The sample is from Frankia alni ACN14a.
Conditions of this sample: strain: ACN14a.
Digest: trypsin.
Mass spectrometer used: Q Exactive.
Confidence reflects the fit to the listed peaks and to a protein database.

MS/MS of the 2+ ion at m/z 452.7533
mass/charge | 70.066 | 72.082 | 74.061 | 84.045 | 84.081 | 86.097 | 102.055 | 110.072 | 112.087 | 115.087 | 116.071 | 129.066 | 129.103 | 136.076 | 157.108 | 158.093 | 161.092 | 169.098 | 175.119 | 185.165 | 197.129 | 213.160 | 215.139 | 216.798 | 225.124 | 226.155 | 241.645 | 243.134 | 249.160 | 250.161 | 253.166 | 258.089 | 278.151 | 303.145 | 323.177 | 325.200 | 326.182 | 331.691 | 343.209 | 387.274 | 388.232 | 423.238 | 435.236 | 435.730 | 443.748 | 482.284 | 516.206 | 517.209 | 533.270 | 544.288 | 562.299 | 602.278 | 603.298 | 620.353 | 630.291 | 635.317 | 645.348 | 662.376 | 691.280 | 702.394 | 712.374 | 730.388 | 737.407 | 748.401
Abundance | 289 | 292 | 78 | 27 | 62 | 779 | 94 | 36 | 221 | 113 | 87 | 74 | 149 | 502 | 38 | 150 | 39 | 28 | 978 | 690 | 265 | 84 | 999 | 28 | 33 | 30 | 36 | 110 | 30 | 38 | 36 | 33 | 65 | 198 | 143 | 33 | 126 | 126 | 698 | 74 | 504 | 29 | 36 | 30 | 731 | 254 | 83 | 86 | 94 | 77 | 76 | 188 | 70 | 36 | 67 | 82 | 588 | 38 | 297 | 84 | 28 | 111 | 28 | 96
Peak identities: {"y1 +R": 175.119, "y3 +PA": 343.209, "y4++ +R": 250.161, "y5 +Y": 662.376, "y5++": 331.691, "y6++ +I": 388.232, "b2 +EI": 243.134, "b4 +YR": 562.299, "b6 +PA": 730.388, "y1-H2O": 157.108, "y1-NH3": 158.093, "y3-H2O": 325.200, "y3-NH3": 326.182, "y4-NH3": 482.284, "y4-NH3++": 241.645, "y5-NH3": 645.348, "y5-NH3++": 323.177, "b2-H2O": 225.124, "b4-H2O": 544.288, "b6-H2O": 712.374, "a1": 102.055, "a2": 215.139, "a6": 702.394, "p-H2O++": 443.748, "internal-PA": 169.098, "imm(P)": 70.066, "imm(E-H2O)": 84.045, "imm(L/I)": 86.097, "imm(R-NH3)": 112.087, "imm(Y)": 136.076}
Candidate sequences:
- EIYRPAR | 99%
Modified residues: none
Monoisotopic mass: 903.4926 Da
Intensity explained: 68%
Cleavages seen: 5 of 6
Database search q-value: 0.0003
From protein: Epoxide hydrolase (FRAAL3740, Q0RJC9)
Residues: 338-344
Measured neutral mass: 903.492 Da
Residues the ladder does not order: P5-A6